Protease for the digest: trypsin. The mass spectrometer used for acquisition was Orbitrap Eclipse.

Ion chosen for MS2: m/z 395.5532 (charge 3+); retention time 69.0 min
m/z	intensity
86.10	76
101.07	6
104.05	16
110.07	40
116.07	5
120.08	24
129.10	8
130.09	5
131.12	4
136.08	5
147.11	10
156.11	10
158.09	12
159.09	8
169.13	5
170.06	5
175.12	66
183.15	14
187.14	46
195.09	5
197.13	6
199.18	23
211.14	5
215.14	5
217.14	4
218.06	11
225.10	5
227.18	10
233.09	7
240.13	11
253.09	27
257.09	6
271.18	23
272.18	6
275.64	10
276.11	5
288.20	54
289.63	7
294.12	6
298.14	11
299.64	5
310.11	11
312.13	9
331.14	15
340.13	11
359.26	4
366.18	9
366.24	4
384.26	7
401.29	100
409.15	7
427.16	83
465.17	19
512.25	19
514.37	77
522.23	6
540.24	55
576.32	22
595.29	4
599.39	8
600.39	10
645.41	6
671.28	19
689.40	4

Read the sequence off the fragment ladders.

Charge 3+ and m/z 395.5532 put the neutral mass of the precursor at 1183.638 Da.

y-ion series, C-terminus onward, starting at 19.018 (water plus a proton):
y1 175.12: +156.10 = R
y2 288.20: +113.08 = L/I
y3 401.29: +113.09 = L/I
y4 514.37: +113.08 = L/I
y5 645.41: +131.04 = M
How far from the last y ion to MH+? 539.24 = an unassigned stretch

Start at 1.007 (a proton) and follow the b series from the N-terminus:
b 312.13: +311.12 = an unassigned stretch
b 427.16: +115.03 = D
b 540.24: +113.08 = L/I
b 671.28: +131.04 = M

Sequence with mass gaps: [gap 311.12]DLMLLLR. Leu and Ile weigh the same, so both are written L.

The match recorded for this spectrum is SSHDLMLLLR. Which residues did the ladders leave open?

SSH accounts for the 311.12 gap (calc. 311.123).
Whole peptide: calculated 1183.638 Da, measured 1183.638.

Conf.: firm
Matched peaks: 86.10: Imm-L/I, 104.05: Imm-M, 110.07: Imm-H, 158.09: y1-NH3, 175.12: y1, 199.18: internal-LL-CO, 225.10: internal-SH, 227.18: internal-LL, 253.09: internal-HD, 271.18: y2-NH3, 288.20: y2, 294.12: b3-H2O, 312.13: b3, 340.13: internal-SHD, 366.18: internal-HDL, 384.26: y3-NH3, 401.29: y3, 409.15: b4-H2O, 427.16: b4, 512.25: a5, 514.37: y4, 522.23: b5-H2O, 540.24: b5, 645.41: y5, 671.28: b6